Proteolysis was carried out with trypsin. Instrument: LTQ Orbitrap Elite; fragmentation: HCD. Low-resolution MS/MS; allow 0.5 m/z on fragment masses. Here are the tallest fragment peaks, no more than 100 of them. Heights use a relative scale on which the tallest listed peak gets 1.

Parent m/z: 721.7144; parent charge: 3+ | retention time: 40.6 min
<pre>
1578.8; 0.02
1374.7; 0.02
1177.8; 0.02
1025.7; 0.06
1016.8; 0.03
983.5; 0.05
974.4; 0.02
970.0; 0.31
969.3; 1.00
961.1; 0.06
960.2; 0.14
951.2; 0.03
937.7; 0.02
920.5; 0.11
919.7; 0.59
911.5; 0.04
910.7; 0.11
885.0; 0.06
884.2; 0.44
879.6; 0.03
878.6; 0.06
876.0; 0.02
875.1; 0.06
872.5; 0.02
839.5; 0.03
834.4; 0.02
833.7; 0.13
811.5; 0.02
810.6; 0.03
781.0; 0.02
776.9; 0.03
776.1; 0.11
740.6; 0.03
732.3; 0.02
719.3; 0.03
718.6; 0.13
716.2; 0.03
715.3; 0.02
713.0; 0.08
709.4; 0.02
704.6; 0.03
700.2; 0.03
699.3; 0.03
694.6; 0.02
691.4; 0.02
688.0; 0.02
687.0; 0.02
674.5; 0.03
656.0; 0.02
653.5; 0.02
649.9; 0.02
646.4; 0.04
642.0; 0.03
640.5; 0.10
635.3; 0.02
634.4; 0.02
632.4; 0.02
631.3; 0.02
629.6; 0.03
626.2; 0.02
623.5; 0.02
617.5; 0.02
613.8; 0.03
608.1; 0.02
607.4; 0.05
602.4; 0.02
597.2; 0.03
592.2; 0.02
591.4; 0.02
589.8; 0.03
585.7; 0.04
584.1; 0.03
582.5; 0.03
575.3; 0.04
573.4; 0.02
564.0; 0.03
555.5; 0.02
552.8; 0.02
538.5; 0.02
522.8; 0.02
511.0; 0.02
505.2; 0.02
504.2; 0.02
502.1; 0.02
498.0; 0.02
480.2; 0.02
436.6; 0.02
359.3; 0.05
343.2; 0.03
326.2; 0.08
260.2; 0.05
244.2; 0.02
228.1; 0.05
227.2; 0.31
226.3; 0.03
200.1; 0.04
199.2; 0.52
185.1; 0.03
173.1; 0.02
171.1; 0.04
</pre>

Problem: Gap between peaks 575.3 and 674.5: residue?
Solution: The gap is 99.2, which matches valine (V), residue mass 99.1.

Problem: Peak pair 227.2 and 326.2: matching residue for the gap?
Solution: gap=99.0; residue=valine (V); residue mass=99.1

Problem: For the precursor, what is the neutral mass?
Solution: 2162.121 Da, found by subtracting 1.00728 from the m/z and multiplying the difference by 3.

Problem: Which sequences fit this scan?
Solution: {"LIVATDDGSNGNKGFVTDVLK": 0.99}

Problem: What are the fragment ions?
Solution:
  199.2 a2
  227.2 b2
  260.2 y2
  326.2 b3
  359.3 y3
  575.3 y5
  640.5 y19-18^3
  674.5 y6
  718.6 y14^2
  776.1 y15^2
  833.7 y16^2
  872.5 b9
  878.6 y8
  879.6 y8 M+1
  884.2 y17^2
  910.7 y18-18^2
  919.7 y18^2
  960.2 y19-18^2
  969.3 y19^2
  1025.7 y20^2
  1177.8 y11